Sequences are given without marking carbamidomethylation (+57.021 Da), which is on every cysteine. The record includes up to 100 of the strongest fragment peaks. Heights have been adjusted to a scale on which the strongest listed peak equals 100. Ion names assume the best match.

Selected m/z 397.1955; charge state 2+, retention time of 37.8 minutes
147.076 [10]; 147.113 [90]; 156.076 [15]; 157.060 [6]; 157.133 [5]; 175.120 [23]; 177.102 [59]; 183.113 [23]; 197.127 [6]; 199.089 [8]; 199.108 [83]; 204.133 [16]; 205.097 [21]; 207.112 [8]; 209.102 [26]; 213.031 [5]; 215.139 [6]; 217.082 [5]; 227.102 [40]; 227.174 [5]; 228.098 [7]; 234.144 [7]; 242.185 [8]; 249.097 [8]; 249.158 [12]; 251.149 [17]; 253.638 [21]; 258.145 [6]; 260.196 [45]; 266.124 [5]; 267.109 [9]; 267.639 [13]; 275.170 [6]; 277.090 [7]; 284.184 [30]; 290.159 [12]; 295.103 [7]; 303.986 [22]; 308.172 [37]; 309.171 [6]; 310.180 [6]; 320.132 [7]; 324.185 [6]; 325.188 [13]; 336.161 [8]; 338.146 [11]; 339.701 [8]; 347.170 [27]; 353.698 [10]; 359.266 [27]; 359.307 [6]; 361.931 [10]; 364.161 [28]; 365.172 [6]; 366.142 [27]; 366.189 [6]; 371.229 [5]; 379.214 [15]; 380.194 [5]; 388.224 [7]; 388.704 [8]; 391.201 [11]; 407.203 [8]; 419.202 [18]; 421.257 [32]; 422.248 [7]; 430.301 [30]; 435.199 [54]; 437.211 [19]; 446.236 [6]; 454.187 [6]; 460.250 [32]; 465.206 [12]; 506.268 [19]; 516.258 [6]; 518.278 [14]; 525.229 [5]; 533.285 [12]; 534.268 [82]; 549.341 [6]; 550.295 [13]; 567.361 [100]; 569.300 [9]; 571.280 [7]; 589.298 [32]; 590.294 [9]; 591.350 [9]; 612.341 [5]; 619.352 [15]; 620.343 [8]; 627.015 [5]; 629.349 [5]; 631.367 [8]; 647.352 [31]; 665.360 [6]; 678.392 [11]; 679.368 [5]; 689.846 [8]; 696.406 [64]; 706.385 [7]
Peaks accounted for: 175.120 y1; 177.102 a2; 205.097 b2; 347.170 y3; 460.250 y4; 571.280 y5-H2O; 589.298 y5
Interpretation: GFEIGDR (prob. 90%)
Modified residues: none; Chemical formula: C34H52N10O12; Calculated monoisotopic mass: 792.3766 Da; Bonds covered: 4 of 6; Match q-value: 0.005; Protein: Vesicle amine transport 1 like (VAT1L, F6RA71); Position in protein: 220-226; Species: Bos taurus; Residues whose order the peaks leave open: G1-F2, G5-D6

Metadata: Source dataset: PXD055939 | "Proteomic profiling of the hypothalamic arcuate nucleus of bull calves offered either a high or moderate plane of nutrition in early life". The sample derives from Bos taurus. Sample conditions: material: hypothalamic arcuate nucleus. The protease here was trypsin. Instrument: Q Exactive HF, HCD.